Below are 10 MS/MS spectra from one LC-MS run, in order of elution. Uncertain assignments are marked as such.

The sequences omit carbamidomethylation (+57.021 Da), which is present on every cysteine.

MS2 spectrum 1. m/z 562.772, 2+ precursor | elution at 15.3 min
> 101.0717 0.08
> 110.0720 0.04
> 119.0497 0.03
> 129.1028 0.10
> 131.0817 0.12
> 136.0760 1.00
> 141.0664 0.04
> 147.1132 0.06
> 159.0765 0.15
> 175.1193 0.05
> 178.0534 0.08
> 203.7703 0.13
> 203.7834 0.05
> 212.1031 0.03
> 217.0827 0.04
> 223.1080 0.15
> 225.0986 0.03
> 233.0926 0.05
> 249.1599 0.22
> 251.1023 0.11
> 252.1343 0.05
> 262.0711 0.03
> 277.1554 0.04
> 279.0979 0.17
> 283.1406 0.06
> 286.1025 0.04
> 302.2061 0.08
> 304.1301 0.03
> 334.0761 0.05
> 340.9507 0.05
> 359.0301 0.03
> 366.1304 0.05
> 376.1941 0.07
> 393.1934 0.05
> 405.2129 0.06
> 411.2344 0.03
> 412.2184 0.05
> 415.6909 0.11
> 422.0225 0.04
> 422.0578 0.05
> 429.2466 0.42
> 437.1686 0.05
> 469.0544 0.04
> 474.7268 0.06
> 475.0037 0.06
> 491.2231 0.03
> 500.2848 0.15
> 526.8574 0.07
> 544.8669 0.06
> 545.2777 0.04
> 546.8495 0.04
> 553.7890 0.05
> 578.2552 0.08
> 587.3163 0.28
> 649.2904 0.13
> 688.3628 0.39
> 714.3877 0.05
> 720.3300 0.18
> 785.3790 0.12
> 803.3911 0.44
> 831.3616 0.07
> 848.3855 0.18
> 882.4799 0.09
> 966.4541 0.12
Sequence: YLQAASN[Deamidated]NSR (prob. 98%)
Elemental formula: C46H73N15O18 | Calculated monoisotopic mass: 1123.5258 Da | Matched intensity: 33% | Bond coverage: 7 of 9 | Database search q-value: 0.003 | Organism: Homo sapiens | Residues whose order the peaks leave open: Y1-L2, N8-S9
Assignments: 101.0717: imm(Q) | 136.0760: imm(Y) | 175.1193: y1+ | 249.1599: a2+ | 277.1554: b2+ | 376.1941: y3+ | 405.2129: b3+ | 415.6909: y8-H2O++ | 491.2231: y4+ | 578.2552: y5+ | 649.2904: y6+ | 720.3300: y7+ | 831.3616: y8-NH3+ | 848.3855: y8+

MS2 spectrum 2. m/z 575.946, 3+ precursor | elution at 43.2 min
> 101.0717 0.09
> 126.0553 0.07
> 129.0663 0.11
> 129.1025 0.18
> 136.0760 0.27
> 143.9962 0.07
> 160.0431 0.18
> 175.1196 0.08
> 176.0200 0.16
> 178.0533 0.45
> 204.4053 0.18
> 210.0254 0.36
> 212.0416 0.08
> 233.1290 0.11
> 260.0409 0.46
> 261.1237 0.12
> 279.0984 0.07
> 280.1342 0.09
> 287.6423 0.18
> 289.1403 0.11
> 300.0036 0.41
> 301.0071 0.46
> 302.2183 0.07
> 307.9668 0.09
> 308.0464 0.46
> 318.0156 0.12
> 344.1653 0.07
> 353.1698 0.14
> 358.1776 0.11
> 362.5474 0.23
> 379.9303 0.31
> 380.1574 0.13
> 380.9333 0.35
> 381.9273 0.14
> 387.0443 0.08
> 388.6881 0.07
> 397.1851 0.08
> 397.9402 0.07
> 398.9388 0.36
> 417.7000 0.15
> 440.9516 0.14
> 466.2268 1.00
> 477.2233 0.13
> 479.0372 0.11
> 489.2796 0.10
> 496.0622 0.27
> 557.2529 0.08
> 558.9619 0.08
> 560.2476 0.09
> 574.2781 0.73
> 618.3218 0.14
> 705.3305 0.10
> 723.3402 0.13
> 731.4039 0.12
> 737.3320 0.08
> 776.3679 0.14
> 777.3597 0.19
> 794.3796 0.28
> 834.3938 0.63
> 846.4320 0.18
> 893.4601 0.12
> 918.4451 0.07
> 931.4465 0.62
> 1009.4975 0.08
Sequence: QGPGGPTQAPPYPGMNR at M+1 (prob. 99%)
Elemental formula: C74H113N23O23S | Calculated monoisotopic mass: 1723.8100 Da | Matched intensity: 40% | Bond coverage: 7 of 16 | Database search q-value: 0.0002 | Organism: Homo sapiens | Residues whose order the peaks leave open: Q1-G5, P6-Q8, P11-Y12, G14-N16
Assignments: 101.0717: a1+ | 136.0760: imm(Y) | 175.1196: y1+ | 287.6423: y5++ | 358.1776: internal PPY | 380.1574: b5-NH3+ | 397.1851: b5+ | 417.7000: y7++ | 466.2268: y8++ | 477.2233: y4+ | 557.2529: y5-NH3+ | 574.2781: y5+ | 705.3305: b8-H2O+ | 723.3402: b8+ | 776.3679: b9-H2O+ | 777.3597: b9-NH3+ | 794.3796: b9+ | 834.3938: y7+ | 931.4465: y8+

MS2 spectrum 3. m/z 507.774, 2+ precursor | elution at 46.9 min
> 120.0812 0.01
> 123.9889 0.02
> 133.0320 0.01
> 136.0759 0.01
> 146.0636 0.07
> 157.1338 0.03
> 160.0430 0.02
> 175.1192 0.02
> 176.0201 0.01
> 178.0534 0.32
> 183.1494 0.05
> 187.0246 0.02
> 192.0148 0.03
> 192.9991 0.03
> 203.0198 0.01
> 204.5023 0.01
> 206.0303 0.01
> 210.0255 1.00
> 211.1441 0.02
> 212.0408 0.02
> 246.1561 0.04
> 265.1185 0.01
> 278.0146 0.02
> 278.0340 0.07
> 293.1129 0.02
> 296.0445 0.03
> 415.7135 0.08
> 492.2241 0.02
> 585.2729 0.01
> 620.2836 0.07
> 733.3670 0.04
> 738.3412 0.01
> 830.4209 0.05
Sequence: LAPLQMDAR (prob. 99%)
Elemental formula: C43H75N13O13S | Calculated monoisotopic mass: 1013.5328 Da | Matched intensity: 16% | Bond coverage: 6 of 8 | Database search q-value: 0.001 | Organism: Homo sapiens | Residues whose order the peaks leave open: L1-A2, M6-D7
Assignments: 157.1338: a2+ | 175.1192: y1+ | 246.1561: y2+ | 415.7135: y7++ | 492.2241: y4+ | 620.2836: y5+ | 733.3670: y6+ | 830.4209: y7+

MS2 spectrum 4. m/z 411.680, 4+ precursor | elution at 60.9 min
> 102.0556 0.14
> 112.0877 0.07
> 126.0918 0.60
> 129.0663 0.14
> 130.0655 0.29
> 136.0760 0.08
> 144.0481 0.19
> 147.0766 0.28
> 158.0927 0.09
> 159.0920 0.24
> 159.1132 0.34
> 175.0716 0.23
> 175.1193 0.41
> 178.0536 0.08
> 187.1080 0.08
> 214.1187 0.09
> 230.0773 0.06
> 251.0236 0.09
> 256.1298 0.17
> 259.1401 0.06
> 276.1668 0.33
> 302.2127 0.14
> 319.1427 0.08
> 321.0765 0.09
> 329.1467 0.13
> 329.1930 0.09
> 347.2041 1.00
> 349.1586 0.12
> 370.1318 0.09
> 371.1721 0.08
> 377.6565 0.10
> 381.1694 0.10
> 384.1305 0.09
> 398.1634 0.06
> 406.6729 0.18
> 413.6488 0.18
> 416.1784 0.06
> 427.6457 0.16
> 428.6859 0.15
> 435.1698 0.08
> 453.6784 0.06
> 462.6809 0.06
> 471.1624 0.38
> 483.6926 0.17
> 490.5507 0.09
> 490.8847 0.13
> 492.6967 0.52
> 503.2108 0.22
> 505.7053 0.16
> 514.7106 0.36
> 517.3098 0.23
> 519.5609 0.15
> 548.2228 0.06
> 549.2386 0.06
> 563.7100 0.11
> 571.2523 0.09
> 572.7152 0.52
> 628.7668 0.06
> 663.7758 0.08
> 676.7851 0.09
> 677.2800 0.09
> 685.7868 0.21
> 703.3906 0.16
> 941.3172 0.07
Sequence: none found

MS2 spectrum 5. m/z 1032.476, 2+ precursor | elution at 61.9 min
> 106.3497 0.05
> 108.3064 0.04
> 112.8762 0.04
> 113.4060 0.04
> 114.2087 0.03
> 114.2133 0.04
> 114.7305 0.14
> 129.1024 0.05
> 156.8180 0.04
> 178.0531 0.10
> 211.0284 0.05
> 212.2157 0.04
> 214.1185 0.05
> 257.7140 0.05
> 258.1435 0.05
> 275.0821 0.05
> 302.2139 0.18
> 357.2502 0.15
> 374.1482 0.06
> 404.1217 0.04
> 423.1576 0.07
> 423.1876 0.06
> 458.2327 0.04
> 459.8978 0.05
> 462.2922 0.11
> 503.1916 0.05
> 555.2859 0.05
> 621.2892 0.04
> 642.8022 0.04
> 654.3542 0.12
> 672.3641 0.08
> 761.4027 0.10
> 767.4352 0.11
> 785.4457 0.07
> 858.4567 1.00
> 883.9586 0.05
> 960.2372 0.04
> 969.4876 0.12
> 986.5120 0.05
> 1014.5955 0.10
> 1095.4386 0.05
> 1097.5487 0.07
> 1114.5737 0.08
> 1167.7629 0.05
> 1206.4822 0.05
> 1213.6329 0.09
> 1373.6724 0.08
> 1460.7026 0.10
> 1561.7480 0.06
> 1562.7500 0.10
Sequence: VNCETSCVQQPPCFPLK (prob. 99%)
Elemental formula: C87H138N24O28S3 | Calculated monoisotopic mass: 2062.9275 Da | Matched intensity: 54% | Bond coverage: 11 of 16 | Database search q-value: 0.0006 | Organism: Homo sapiens | Residues whose order the peaks leave open: V1-N2, P12-F14, P15-K17
Assignments: 129.1024: y1-H2O+ | 214.1185: b2+ | 275.0821: internal NC | 357.2502: y3+ | 374.1482: b3+ | 404.1217: internal NCE | 503.1916: b4+ | 761.4027: y6+ | 858.4567: y7+ | 969.4876: y8-NH3+ | 986.5120: y8+ | 1097.5487: y9-NH3+ | 1114.5737: y9+ | 1206.4822: b10+ | 1213.6329: y10+ | 1373.6724: y11+ | 1460.7026: y12+ | 1561.7480: y13+ | 1562.7500: y13+ isotope

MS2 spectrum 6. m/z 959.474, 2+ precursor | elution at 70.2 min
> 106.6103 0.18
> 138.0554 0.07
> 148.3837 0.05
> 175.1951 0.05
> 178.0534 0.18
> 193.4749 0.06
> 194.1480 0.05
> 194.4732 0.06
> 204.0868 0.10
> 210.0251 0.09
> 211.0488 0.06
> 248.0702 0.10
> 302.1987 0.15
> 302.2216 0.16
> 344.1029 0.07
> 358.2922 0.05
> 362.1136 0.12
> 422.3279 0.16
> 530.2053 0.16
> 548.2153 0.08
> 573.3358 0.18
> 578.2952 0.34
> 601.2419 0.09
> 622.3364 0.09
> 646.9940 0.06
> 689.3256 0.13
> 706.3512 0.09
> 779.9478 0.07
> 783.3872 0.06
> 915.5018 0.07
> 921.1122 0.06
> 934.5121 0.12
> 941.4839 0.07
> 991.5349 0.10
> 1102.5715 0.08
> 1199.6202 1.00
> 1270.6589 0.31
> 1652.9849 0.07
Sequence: VSCNSVAPPWIQPNGYK at M+1 (prob. 90%)
Elemental formula: C86H129N23O25S | Calculated monoisotopic mass: 1915.9251 Da | Matched intensity: 52% | Bond coverage: 6 of 16 | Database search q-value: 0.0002 | Organism: Homo sapiens | Residues whose order the peaks leave open: V1-S5, P9-I11, P13-K17
Assignments: 248.0702: internal SC | 344.1029: internal SCN-H2O | 362.1136: internal SCN | 530.2053: b5-H2O+ | 548.2153: b5+ | 578.2952: y5+ | 622.3364: internal PPWIQ | 689.3256: y6-NH3+ | 706.3512: y6+ | 1102.5715: y9+ | 1199.6202: y10+ | 1270.6589: y11+

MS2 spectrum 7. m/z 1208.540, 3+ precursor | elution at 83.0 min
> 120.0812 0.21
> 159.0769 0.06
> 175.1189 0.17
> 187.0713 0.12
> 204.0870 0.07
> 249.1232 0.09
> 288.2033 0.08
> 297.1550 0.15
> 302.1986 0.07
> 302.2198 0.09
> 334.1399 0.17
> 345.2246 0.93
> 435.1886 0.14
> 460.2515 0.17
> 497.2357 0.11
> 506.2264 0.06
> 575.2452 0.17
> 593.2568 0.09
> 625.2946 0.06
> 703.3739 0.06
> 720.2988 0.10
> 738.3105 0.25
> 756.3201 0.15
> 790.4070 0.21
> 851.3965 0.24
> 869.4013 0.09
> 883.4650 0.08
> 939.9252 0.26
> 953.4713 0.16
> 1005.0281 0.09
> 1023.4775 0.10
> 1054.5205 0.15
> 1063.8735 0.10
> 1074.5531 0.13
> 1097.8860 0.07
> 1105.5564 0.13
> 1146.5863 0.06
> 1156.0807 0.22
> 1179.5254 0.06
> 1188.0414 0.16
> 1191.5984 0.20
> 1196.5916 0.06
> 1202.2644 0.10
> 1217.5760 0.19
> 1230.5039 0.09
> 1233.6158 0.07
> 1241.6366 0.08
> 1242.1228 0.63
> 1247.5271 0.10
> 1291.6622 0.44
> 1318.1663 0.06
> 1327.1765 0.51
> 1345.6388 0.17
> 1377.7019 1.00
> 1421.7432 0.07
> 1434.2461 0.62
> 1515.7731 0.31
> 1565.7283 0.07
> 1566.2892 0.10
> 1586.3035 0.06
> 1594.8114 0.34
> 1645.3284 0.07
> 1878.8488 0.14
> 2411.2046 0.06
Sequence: GNLANSNMMWGAPAQAEPTDGYQYTYSQASEIR at M+2 (prob. 80%)
Assignments: 175.1189: y1+ | 288.2033: y2+ | 703.3739: y6+ | 790.4070: y7+ | 939.9252: y16++ | 953.4713: y8+ | 1054.5205: y9+ | 1179.5254: y21-NH3++ | 1188.0414: y21++ | 1217.5760: y10+ | 1230.5039: b12-NH3+ | 1247.5271: b12+ | 1345.6388: y11+ | 1565.7283: y13+ | 1878.8488: y16+

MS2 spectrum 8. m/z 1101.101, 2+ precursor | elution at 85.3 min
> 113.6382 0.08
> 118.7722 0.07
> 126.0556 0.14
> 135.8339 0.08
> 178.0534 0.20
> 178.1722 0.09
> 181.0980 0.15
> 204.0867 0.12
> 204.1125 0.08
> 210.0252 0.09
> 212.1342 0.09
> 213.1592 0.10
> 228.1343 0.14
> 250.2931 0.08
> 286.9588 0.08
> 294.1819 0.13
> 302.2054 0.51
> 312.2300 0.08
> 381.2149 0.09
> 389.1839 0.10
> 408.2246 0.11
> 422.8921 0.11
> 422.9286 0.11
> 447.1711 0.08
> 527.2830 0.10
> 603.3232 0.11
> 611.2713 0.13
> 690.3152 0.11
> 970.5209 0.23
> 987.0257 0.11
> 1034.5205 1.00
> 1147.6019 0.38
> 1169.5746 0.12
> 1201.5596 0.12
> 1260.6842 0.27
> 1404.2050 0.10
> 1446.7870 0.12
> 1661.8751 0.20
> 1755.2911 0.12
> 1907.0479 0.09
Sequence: LNPTLSQSVILPGGLVSM[Oxidation]ETK at M+1 (prob. 90%)
Elemental formula: C96H166N24O32S | Calculated monoisotopic mass: 2199.1821 Da | Matched intensity: 45% | Bond coverage: 7 of 20 | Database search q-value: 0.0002 | Organism: Homo sapiens | Residues whose order the peaks leave open: L1-N2, P3-L5, S6-Q7, S8-V9, P12-V16, S17-K21
Assignments: 228.1343: b2+ | 408.2246: b4-H2O+ | 527.2830: internal PTLSQ | 611.2713: y5+ | 970.5209: y10-CH4SO+ | 987.0257: y19++ | 1034.5205: y10+ | 1147.6019: y11+ | 1260.6842: y12+ | 1446.7870: y14+ | 1661.8751: y16+

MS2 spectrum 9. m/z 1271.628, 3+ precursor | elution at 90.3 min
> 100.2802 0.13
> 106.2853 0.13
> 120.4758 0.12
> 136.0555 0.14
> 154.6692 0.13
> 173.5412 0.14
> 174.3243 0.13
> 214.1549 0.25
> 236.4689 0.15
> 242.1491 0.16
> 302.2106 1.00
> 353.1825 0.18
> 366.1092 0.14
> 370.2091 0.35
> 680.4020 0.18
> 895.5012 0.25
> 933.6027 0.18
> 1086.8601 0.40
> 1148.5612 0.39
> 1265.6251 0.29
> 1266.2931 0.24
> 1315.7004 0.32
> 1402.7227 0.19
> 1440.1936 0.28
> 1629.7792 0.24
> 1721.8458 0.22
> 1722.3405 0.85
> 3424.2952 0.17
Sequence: QIQPSPPWSYDQSYQYLGSIASPSVHPATPISPGR at M+1 (prob. 25%) or QIQPSPPWSYDQSYQ[Deamidated]YLGSIASPSVHPATPISPGR (prob. 15%) or QIQPSPPWSYDQ[Deamidated]SYQYLGSIASPSVHPATPISPGR (prob. 15%)
Assignments, taking the likeliest candidate: 214.1549: a2+ | 242.1491: b2+ | 353.1825: b3-NH3+ | 370.2091: b3+ | 895.5012: y9+ | 1265.6251: parent-NH3+++ | 1315.7004: y13+ | 1402.7227: y14+ | 1629.7792: y30++ | 1721.8458: y32++ | 1722.3405: y32++ isotope

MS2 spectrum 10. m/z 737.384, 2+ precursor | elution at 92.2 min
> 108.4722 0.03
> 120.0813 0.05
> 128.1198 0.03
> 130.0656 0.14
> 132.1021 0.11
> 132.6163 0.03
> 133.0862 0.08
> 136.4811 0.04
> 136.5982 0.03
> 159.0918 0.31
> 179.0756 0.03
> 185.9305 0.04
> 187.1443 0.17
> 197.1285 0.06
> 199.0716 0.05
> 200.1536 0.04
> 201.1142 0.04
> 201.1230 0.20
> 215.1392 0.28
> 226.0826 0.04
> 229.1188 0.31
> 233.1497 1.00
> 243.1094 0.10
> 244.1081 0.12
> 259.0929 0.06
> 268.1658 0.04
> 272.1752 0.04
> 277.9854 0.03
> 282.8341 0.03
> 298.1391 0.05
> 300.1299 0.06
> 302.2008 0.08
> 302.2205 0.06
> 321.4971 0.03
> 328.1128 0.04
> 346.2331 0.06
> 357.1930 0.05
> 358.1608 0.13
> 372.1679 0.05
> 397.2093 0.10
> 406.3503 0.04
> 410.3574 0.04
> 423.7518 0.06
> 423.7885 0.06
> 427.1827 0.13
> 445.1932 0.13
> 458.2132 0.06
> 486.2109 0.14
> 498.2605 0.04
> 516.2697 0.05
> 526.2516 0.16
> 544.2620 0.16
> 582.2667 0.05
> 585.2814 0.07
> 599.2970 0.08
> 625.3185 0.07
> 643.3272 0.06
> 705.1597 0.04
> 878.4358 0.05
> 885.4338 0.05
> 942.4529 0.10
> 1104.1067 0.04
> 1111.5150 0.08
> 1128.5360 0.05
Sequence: VEESVVNQGWITL (prob. 99%)
Elemental formula: C66H104N16O22 | Calculated monoisotopic mass: 1472.7511 Da | Matched intensity: 66% | Bond coverage: 10 of 12 | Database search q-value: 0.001 | Organism: Escherichia coli | Residues whose order the peaks leave open: V1-E2, N7-Q8
Assignments: 132.1021: y1+ | 159.0918: imm(W) | 201.1230: a2+ | 215.1392: y2-H2O+ | 229.1188: b2+ | 233.1497: y2+ | 243.1094: internal NQ | 244.1081: internal GW | 259.0929: internal EE | 300.1299: internal NQG | 346.2331: y3+ | 357.1930: internal GWI | 358.1608: b3+ | 372.1679: internal QGW | 427.1827: b4-H2O+ | 445.1932: b4+ | 486.2109: internal NQGW | 516.2697: a5+ | 526.2516: b5-H2O+ | 544.2620: b5+ | 625.3185: b6-H2O+ | 643.3272: b6+ | 885.4338: b8+ | 942.4529: b9+ | 1111.5150: b10-NH3+ | 1128.5360: b10+

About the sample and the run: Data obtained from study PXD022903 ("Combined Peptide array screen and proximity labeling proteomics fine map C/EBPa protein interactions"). Species: Homo sapiens. The study maps protein interactions of the transcription factor C/EBPα in myeloid cells, combining peptide array pulldowns (PRISMA) with BioID proximity labeling. In BioID, NB4 cells expressing doxycycline-inducible C/EBPα fused to the BirA* biotin ligase (isoforms p42, p30, and an arginine-to-leucine mutant of p30) are compared with cells expressing the ligase only or with non-induced cells. The sample: strain: NB4; material: cells; extract: neutravidin pulldown of biotinylated proteins; method: BioID, label-free DDA, Q Exactive HF-X. Digestion was done with trypsin. Fragmentation was done with HCD.